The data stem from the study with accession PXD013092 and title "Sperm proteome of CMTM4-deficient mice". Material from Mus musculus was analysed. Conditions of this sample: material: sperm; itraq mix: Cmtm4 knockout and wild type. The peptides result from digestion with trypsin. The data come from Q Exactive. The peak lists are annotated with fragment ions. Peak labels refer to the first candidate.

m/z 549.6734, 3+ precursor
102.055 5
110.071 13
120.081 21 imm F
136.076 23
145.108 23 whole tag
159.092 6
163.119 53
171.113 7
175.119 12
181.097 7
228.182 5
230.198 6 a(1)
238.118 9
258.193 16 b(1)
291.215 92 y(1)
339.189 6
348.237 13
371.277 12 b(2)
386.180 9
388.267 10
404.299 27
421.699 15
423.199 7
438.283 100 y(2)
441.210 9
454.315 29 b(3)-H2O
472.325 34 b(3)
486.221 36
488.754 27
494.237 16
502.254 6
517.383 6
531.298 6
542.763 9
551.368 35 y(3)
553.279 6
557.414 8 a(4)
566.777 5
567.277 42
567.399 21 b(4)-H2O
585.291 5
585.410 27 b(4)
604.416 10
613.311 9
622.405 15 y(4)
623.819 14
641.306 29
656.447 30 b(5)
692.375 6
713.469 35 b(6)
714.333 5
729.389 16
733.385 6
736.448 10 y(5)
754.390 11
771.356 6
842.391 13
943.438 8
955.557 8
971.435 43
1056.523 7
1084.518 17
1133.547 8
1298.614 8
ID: (+144.10)-IITLAGPTNAIFK(+144.10) (confidence 99%)
Theoretical neutral mass: 1646.0011 Da; Precursor mass error: -1.6 ppm; Share of listed intensity explained: 45%; Precursor neutral mass: 1645.998 Da